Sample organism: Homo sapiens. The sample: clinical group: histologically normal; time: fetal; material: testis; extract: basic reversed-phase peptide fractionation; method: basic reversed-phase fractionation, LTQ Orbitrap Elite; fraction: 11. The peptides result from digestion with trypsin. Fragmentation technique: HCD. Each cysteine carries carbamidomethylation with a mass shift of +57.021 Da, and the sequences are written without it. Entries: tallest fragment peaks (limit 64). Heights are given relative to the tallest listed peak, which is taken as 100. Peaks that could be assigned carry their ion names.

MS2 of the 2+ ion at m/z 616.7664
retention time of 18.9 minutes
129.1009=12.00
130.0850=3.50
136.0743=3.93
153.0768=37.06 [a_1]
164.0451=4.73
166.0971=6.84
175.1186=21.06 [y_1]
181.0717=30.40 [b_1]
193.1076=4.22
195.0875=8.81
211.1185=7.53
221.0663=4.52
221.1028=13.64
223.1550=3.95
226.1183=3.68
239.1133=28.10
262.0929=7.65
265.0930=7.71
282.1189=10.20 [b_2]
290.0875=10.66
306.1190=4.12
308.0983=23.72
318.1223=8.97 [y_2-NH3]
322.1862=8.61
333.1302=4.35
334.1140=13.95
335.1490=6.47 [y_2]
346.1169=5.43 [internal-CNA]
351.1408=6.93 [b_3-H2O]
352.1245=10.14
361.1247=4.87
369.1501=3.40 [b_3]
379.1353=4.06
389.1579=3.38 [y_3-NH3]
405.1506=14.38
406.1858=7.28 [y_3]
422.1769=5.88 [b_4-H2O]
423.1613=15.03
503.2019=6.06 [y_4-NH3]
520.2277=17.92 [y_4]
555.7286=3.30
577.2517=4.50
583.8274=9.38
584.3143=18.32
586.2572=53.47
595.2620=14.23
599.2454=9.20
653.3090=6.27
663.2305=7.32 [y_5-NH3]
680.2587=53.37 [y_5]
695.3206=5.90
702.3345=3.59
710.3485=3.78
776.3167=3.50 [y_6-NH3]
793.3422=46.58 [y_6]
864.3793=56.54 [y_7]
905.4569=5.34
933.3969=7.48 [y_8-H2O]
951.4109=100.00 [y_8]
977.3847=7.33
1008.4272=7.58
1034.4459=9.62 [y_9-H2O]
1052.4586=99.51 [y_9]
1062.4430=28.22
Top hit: [Carbamyl]-HTSALCNACR
Match probability: 0.99
Mods: carbamylation on the N-terminus; Elemental formula: C46H77N19O17S2; Calculated mass: 1231.5186 Da; Intensity explained: 57%; Source protein: Talin-2 (TLN2, Q9Y4G6); Species: Homo sapiens; Neutral mass: 1231.518 Da; Residues the ladder does not order: none